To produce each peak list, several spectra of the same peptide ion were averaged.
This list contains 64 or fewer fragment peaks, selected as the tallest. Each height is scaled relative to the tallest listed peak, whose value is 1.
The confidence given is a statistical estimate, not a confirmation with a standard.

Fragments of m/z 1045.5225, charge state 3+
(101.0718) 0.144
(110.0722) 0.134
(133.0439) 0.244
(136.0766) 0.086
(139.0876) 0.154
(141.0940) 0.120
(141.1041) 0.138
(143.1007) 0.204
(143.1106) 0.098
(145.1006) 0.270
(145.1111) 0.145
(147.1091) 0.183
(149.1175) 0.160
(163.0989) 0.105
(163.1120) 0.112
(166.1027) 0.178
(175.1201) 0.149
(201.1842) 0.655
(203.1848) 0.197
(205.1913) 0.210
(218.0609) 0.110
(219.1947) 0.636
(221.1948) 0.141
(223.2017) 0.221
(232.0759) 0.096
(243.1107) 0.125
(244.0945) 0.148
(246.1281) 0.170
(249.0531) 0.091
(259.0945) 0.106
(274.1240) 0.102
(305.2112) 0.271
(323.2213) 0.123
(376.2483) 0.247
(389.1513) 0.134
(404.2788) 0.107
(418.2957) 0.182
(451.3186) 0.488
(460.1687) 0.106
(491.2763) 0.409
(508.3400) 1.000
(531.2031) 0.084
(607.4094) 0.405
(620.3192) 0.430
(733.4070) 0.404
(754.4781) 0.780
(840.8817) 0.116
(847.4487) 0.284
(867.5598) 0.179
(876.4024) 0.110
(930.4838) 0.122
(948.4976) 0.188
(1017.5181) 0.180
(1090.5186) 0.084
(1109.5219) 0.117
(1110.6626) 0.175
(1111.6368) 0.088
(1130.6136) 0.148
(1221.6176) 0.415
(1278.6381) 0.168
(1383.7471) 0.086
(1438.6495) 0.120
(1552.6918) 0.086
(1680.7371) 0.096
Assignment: (itraq8)-ADEINTC(cam)IGC(cam)NQAC(cam)LDQIFVGK(itraq8) (prob. 99%)
Elemental formula: C118[13C]14H216N36[15N]2O43S3
Explained intensity: 58%
Bonds covered: 18 of 21
From protein: 2,4-dienoyl-CoA reductase [(2E)-enoyl-CoA-producing] (fadH, P42593)
Order taken from the database: C7-I8, C14-L15, D16-Q17
Peaks accounted for:
508.3400 y2
754.4781 y4
451.3186 y1
620.3192 b3
1221.6176 b8
491.2763 b2
607.4094 y3
733.4070 b4
847.4487 b5
305.2112 tag ion
376.2483 b1
133.0439 imm C(cam)
948.4976 b6
867.5598 y5
1110.6626 y7
246.1281 internal C(cam)I-CO
1278.6381 b9
244.0945 internal DQ
101.0718 imm Q
389.1513 internal C(cam)LD
243.1107 internal NQ
930.4838 b6-H2O
1438.6495 b10
218.0609 internal GC(cam)
460.1687 internal GC(cam)NQ
274.1240 internal C(cam)I
1680.7371 b12
232.0759 internal AC(cam)
1383.7471 y9
1552.6918 b11
1090.5186 b7-H2O

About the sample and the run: The biological source of the sample is Escherichia coli. Fragmentation = HCD.